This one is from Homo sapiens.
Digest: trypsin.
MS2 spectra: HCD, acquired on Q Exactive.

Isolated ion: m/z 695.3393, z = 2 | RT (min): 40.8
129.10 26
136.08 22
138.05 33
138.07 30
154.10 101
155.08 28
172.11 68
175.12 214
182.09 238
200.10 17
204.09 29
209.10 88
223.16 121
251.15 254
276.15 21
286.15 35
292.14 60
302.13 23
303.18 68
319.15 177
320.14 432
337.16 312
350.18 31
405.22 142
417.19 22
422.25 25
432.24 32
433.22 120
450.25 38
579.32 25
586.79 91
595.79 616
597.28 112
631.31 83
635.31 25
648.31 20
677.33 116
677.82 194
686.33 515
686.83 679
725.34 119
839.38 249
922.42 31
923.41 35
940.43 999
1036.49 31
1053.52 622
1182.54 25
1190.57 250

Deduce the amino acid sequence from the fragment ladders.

Charge 2+ and m/z 695.3393 put the neutral mass of the precursor at 1388.664 Da.

Starting from water plus a proton (19.018), the y series reads from the C-terminus:
y1 175.12: +156.10 = R
y2 303.18: +128.06 = Q
y4 597.28: +294.10 = a gap, perhaps F + M(+15.99), or M + Y
y5 725.34: +128.06 = Q
y6 839.38: +114.04 = N
y7 940.43: +101.05 = T
y8 1053.52: +113.09 = L/I
y9 1190.57: +137.05 = H
Going from the last y ion to the whole peptide (MH+): 199.10 = a gap, perhaps A + Q

The b-ion series, read from the N-terminus, with a start of 1.007 (one proton):
b2 200.10: +199.09 = a gap, perhaps A + Q
b3 337.16: +137.06 = H
b4 450.25: +113.09 = L/I

The steps fix {199.09}HLTNQ{294.10}QR, where a mass stands for residues that they leave open. Read L as L or I.

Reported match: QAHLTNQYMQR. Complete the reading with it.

Gap 199.09 -> QA (199.096)
Gap 294.10 -> YM (294.104)
The whole peptide comes to 1388.662 Da, against 1388.664 measured.

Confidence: very strong, 99%
Matched peaks:
m/z 136.08: imm Y
m/z 172.11: a2
m/z 175.12: y1
m/z 182.09: b2-H2O
m/z 200.10: b2
m/z 209.10: internal-AH
m/z 223.16: internal-HL-CO
m/z 251.15: internal-HL
m/z 286.15: y2-NH3
m/z 303.18: y2
m/z 319.15: b3-H2O
m/z 320.14: b3-NH3
m/z 337.16: b3
m/z 417.19: y3-NH3
m/z 422.25: a4
m/z 432.24: b4-H2O
m/z 433.22: b4-NH3
m/z 450.25: b4
m/z 586.79: y9-H2O 2+
m/z 595.79: y9 2+
m/z 597.28: y4
m/z 631.31: y10 2+
m/z 648.31: b6-NH3
m/z 686.33: prec-H2O 2+
m/z 686.83: prec-NH3 2+
m/z 725.34: y5
m/z 839.38: y6
m/z 922.42: y7-H2O
m/z 923.41: y7-NH3
m/z 940.43: y7
m/z 1036.49: y8-NH3
m/z 1053.52: y8
m/z 1190.57: y9